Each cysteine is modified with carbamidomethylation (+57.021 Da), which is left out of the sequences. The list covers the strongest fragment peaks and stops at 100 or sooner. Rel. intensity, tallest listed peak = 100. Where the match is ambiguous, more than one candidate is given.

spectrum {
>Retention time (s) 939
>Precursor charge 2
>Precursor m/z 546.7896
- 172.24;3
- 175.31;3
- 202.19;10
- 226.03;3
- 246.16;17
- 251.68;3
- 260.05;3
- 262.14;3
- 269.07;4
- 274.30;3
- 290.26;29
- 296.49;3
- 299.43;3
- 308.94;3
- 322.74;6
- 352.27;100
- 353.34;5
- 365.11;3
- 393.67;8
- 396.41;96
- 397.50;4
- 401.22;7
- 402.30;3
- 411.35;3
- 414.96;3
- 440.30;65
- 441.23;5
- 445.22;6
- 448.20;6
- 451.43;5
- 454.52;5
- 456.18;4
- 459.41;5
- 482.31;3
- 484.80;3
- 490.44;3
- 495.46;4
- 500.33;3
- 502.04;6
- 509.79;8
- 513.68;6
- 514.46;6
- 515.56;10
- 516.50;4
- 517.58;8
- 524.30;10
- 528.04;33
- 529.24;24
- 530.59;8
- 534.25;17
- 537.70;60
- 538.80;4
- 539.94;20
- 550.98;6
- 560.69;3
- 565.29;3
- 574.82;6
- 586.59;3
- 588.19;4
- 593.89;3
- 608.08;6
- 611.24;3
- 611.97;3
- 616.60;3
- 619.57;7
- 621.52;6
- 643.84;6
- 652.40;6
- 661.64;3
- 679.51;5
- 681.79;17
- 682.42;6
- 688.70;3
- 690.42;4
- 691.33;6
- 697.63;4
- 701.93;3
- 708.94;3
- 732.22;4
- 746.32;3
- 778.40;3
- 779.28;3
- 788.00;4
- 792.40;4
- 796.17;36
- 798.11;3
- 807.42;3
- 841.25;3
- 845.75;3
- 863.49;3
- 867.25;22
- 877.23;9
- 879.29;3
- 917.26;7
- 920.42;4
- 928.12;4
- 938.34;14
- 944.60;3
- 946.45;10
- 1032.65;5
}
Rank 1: GPAANGTTYIK - 0.99
Chemical formula: C48H77N13O16
Calculated mass: 1091.5611 Da
Precursor error: +3.2 ppm
Share of listed intensity explained: 18%
Protein: Nucleoside ABC transporter membrane protein (C8U37_10731, A0A2T5ILF9)
Residues: 307-317
Precursor neutral mass: 1091.565 Da
Residues whose order the peaks leave open: G1-P2, N5-T7, T8-Y9
Peak assignments: {"537.70": "precursor-H2O++", "796.17": "y7", "867.25": "y8", "938.34": "y9", "524.30": "y4", "946.45": "b10", "269.07": "a4", "920.42": "y9-H2O", "260.05": "y2", "226.03": "b3"}

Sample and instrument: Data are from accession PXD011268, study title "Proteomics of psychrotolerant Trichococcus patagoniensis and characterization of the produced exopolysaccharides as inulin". The sample comes from Trichococcus patagoniensis. Sample conditions: strain: DSM 18806T; material: cells; treatment: growth at 30 °C; extract: French press lysate, in-gel tryptic digest; fraction: gel slice c. Digestion enzyme: trypsin. Fragmentation was carried out by CID, with LTQ Orbitrap as the instrument. Fragments were measured at unit resolution, so match them within 0.5 m/z.